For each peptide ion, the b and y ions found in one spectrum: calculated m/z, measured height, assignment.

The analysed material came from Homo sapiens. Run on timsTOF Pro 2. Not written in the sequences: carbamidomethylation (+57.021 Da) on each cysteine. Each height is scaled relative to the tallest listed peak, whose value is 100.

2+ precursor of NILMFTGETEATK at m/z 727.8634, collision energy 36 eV
228.134 84 b2
341.218 59 b3
448.240 55 y4
472.259 54 b4
549.288 60 y5
619.327 11 b5
678.330 39 y6
720.375 28 b6
735.352 100 y7
836.400 60 y8
983.468 52 y9
1114.509 64 y10
1227.593 12 y11

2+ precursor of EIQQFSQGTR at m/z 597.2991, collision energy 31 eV
243.134 4 b2
276.167 14 y2
333.188 21 y3
371.193 6 b3
461.247 40 y4
499.251 20 b4
548.279 100 y5
646.320 3 b5
695.347 75 y6
733.352 7 b6
823.406 58 y7
918.432 3 b8
951.464 27 y8
1064.548 7 y9

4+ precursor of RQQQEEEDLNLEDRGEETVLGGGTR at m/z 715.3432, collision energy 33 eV
271.146 37 b4^2
280.661 17 y6^2
285.167 5 b2
333.188 5 y3
335.667 30 b5^2
380.719 23 y8^2
390.210 31 y4
413.226 4 b3
447.231 100 y5
522.223 18 b8^2
541.284 23 b4
560.315 79 y6
578.765 43 b9^2
635.787 24 b10^2
659.383 10 y7
670.327 14 b5
673.837 10 y13^2
692.329 18 b11^2
738.358 21 y14^2
760.431 14 y8
794.900 21 y15^2
799.369 33 b6
851.921 36 y16^2
889.474 4 y9
908.463 16 y17^2
928.412 21 b7
965.977 24 y18^2
985.446 21 b16^2
1030.498 17 y19^2
1043.439 22 b8
1049.967 14 b17^2
1100.491 9 b18^2
1150.025 18 b19^2
1156.523 4 b9
1270.566 13 b10

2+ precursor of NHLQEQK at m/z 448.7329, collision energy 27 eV
252.109 76 b2
275.171 100 y2
365.193 49 b3
404.214 51 y3
493.252 100 b4
532.273 93 y4
622.294 41 b5
645.357 66 y5
782.416 41 y6

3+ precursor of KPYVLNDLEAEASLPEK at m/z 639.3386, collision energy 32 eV
226.155 10 b2
276.155 19 y2
358.211 12 b6^2
373.208 86 y3
389.218 11 b3
415.724 19 b7^2
422.724 21 y8^2
472.266 19 b8^2
486.292 24 y4
488.287 29 b4
536.787 21 b9^2
572.306 13 b10^2
573.324 37 y5
601.301 10 y11^2
601.371 27 b5
636.827 3 b11^2
644.361 100 y6
658.322 17 y12^2
715.414 17 b6
773.404 39 y7
830.441 50 b7
844.441 45 y8
845.930 13 y15^2
943.525 40 b8
973.484 15 y9
1072.567 17 b9
1086.568 15 y10
1201.595 9 y11

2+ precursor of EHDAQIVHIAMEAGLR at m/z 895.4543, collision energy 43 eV
267.109 96 b2
382.136 58 b3
453.173 25 b4
581.231 81 b5
676.345 19 y6
694.315 100 b6
747.382 54 y7
793.384 73 b7
997.525 19 y9

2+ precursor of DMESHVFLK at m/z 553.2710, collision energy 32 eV
247.075 32 b2
260.197 24 y2
376.117 19 b3
407.265 66 y3
463.149 5 b4
506.334 47 y4
600.208 62 b5
643.393 37 y5
699.277 57 b6
730.425 100 y6
846.345 42 b7
859.467 71 y7
959.429 13 b8